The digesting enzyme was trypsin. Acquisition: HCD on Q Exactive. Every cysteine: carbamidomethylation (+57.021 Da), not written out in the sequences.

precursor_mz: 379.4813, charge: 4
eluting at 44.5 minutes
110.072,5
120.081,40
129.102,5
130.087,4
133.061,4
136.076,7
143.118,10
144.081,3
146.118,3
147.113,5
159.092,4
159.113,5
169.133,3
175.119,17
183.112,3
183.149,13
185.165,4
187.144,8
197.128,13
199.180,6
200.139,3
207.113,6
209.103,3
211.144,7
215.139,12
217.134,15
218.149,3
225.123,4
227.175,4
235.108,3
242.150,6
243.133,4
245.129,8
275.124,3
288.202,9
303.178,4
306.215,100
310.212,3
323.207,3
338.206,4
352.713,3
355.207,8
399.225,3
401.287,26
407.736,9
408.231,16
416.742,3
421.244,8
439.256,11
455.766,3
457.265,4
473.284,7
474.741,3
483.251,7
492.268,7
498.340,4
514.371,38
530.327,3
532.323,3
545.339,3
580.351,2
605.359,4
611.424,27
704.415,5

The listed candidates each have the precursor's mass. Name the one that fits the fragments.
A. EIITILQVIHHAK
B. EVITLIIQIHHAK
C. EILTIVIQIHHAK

Selected: A, EIITILQVIHHAK. Matched ions (b and y): 13 for A, 6 for B and 10 for C.

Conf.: confident, 99%
Annotated peaks: imm(H) = 110.07, y1-H2O = 129.10, y1-NH3 = 130.09, y1 = 147.11, y2-H2O = 200.14, a2 = 215.14, y2 = 218.15, b2-H2O = 225.12, b2 = 243.13, y5++ = 303.18, b3-H2O = 338.21, y6++ = 352.71, y3 = 355.21, y7-NH3++ = 408.23, y7++ = 416.74, b4-H2O = 439.26, b4 = 457.27, y8++ = 473.28, y4 = 492.27, y10++ = 580.35, y5 = 605.36, y6 = 704.42